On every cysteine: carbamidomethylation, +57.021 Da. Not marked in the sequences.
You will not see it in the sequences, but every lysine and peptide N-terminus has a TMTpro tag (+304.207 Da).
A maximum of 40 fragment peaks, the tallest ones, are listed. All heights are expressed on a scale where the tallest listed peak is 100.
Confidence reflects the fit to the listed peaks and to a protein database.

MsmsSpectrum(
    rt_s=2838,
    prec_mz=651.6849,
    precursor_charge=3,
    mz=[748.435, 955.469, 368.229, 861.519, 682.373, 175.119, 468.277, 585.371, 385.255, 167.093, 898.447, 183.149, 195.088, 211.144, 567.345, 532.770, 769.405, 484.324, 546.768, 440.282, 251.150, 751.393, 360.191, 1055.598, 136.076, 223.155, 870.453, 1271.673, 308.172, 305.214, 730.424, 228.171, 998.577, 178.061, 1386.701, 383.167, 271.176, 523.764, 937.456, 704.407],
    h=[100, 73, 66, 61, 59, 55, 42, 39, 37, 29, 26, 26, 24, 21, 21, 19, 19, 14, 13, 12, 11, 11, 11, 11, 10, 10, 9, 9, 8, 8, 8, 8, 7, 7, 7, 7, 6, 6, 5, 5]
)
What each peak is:
mz,ion
175.119,y(1) +R
385.255,y(3) +PI
484.324,y(4) +V
585.371,y(5) +T
748.435,y(6) +Y
861.519,y(7) +L
998.577,y(8) +H
1055.598,y(9) +G
1271.673,y(11) +SE
1386.701,y(12) +D
468.277,b(1) +Y
567.345,b(2) +V
682.373,b(3) +D
769.405,b(4) +S
898.447,b(5) +E
955.469,b(6) +G
546.768,b(7)++ +H
271.176,y(2)-NH3
368.229,y(3)-NH3
730.424,y(6)-H2O
751.393,b(4)-H2O
937.456,b(6)-H2O
440.282,a(1)
870.453,a(5)
167.093,internal GH-CO
183.149,internal PI-CO
195.088,internal GH
211.144,internal PI
223.155,internal HL-CO
251.150,internal HL
308.172,internal GHL
136.076,immonium Y
305.214,cleaved tag
Peptide call: YVDSEGHLYTVPIR
Probability: 0.99
Calculated monoisotopic mass: 1952.0328 Da; Mass error: +0.0 ppm; Bond coverage: 12 of 13; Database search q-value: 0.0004; Order taken from the database: P12-I13

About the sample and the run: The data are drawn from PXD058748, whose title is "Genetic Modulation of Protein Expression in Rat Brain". Species sampled: Rattus norvegicus. The sample: material: whole brain. Protease for the digest: trypsin. Instrument: Orbitrap Fusion; fragmentation: HCD.